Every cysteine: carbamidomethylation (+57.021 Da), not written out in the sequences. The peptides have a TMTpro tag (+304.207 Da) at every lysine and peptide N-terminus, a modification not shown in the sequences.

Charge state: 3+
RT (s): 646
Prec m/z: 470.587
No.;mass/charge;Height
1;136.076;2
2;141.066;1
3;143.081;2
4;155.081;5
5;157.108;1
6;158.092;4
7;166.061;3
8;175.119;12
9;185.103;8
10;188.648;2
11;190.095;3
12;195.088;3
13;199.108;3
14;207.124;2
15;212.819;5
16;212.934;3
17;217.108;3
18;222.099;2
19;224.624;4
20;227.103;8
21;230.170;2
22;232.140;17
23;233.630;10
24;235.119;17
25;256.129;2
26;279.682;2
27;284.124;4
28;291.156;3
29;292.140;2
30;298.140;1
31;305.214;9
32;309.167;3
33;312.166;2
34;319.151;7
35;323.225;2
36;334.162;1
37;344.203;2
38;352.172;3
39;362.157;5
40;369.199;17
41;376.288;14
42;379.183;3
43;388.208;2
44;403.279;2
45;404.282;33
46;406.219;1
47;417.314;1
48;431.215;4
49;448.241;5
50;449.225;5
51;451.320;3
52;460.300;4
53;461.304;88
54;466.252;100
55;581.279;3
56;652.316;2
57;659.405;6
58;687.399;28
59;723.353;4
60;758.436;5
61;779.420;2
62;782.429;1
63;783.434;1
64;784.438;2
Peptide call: VGPEAADPHGR
Reliability: 99%
Modifications: only the fixed ones
Molecular formula: C54[13C]7H97N17[15N]2O19
Share of listed intensity explained: 83%
Source protein: Synaptotagmin-3 (Syt3, P40748)
Fragment annotation:
* 466.252 = y4
* 461.304 = b2
* 404.282 = b1
* 687.399 = b4
* 235.119 = internal PH
* 369.199 = y3
* 232.140 = y2
* 376.288 = a1
* 175.119 = y1
* 233.630 = y4++
* 305.214 = whole tag
* 227.103 = internal PE
* 185.103 = y3++
* 659.405 = a4
* 449.225 = y4-NH3
* 448.241 = y4-H2O
* 758.436 = b5
* 155.081 = internal GP
* 723.353 = y7
* 284.124 = internal GPE
* 158.092 = y1-NH3
* 352.172 = y3-NH3
* 199.108 = internal PE-CO
* 581.279 = y5
* 195.088 = internal HG
* 652.316 = y6
* 207.124 = internal PH-CO
* 143.081 = internal AA
* 292.140 = internal PHG
* 157.108 = y1-H2O
* 298.140 = internal PEA

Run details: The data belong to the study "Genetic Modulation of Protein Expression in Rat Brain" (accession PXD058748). Sample: Rattus norvegicus. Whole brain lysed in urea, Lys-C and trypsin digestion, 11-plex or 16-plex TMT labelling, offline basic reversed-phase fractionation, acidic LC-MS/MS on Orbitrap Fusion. Experimental condition: material: whole brain. The protein sample was treated with trypsin for digestion. MS/MS on Orbitrap Fusion, fragmentation by HCD.